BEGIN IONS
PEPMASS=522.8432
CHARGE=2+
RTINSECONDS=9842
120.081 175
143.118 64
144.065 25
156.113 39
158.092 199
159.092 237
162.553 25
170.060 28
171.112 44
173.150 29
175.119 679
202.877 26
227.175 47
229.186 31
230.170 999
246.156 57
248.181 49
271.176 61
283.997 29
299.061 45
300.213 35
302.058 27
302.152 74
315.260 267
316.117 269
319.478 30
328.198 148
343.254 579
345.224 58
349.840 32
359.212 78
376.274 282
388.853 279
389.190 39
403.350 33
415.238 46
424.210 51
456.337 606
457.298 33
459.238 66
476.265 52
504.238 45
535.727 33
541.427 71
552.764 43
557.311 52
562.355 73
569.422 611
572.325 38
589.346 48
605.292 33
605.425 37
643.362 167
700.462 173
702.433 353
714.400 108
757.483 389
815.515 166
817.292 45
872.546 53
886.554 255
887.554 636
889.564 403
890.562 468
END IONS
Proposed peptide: (+229.16)-ILLMGLR
Posterior probability: 0.99
Elemental formula: C45[13C]4H90N11[15N]O10S
Theoretical neutral mass: 1043.6728 Da
Intensity explained: 55%
Cleavages seen: 6 of 6
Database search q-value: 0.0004
Precursor neutral mass: 1043.672 Da
Residues the ladder does not order: none
Marked peaks:
175.119  y1
345.224  y3
476.265  y4
589.346  y5
702.433  y6
343.254  b1
456.337  b2
569.422  b3
700.462  b4
757.483  b5
158.092  y1-NH3
271.176  y2-NH3
328.198  y3-NH3
459.238  y4-NH3
572.325  y5-NH3
315.260  a1
541.427  a3
143.118  int. GL-CO
171.112  int. GL
227.175  int. LL
302.152  int. LMG
415.238  int. LLMG
230.170  cleaved tag

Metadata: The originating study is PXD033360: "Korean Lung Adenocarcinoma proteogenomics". The sample material stems from Homo sapiens. Experimental condition: material: lung tissue; clinical group: never-smoker lung adenocarcinoma without EGFR or ALK alteration; extract: tryptic peptides, high-pH reversed-phase fraction, global proteome; fraction: 16. Proteins were cut into peptides with trypsin. Run on Q Exactive, fragmented with HCD.